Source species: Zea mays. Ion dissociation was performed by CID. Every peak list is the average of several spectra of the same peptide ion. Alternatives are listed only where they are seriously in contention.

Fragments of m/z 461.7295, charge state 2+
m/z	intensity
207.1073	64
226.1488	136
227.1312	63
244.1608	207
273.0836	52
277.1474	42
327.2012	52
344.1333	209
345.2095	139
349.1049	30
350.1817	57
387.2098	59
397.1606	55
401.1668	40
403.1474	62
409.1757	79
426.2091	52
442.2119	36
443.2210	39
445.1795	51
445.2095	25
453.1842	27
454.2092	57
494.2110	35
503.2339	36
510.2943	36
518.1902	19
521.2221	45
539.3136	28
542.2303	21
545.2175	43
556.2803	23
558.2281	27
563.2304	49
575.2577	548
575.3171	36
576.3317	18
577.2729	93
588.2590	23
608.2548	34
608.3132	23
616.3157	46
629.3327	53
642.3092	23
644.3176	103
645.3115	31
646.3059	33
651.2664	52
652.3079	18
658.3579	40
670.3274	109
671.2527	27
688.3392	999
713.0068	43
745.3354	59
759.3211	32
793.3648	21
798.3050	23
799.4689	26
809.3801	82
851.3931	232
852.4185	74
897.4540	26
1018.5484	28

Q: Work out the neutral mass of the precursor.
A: 921.444 Da, which is the difference m/z − 1.00728 multiplied by 2.

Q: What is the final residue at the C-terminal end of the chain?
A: K, that is, lysine.

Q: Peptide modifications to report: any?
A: Negative.

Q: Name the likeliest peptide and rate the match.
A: AYIDDTPK, high, 99%

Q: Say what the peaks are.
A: 207.11 is a2+, 226.15 is y2-H2O+, 227.13 is y2-NH3+, 244.16 is y2+, 277.15 is int(YI), 327.20 is y3-H2O+, 344.13 is int(IDD), 345.21 is y3+, 426.21 is y7++, 442.21 is y4-H2O+, 445.18 is int(IDDT), 445.21 is b4-H2O+, 558.23 is y5-NH3+, 575.26 is y5+, 670.33 is y6-H2O+, 688.34 is y6+, 851.39 is y7+

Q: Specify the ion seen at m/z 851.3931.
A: The signal at m/z 851.3931 is annotated y7+: the last 7 residues (YIDDTPK), charge 1+.